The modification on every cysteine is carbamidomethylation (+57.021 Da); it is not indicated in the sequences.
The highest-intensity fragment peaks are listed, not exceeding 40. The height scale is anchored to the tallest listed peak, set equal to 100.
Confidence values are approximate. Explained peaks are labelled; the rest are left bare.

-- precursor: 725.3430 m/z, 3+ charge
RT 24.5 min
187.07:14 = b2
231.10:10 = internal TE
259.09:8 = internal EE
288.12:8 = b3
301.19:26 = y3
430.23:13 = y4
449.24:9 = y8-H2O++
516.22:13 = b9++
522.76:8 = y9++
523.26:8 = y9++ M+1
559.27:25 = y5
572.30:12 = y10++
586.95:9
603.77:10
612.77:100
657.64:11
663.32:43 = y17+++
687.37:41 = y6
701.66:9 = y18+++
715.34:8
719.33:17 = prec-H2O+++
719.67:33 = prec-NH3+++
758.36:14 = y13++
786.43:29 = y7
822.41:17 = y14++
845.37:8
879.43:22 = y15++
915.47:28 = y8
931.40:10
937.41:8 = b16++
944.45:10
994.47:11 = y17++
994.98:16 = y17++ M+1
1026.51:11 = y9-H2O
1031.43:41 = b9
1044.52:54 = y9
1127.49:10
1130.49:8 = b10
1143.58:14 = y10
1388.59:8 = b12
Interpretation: ADTENKENEVEEVKEEGPK
Certainty: secure
Protein match: SERPINE1 mRNA-binding protein 1 (SERBP1, Q8NC51)
Order not shown by the fragments: E7-E9, G17-K19

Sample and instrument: Sample origin: Homo sapiens. The sample: material: peripheral blood mononuclear cell nuclear extract; treatment: none (nuclear proteome); extract: nuclear extract, FASP digest; method: label-free, SAX fractionation; fraction: SAX pH 4. Fragmented using HCD.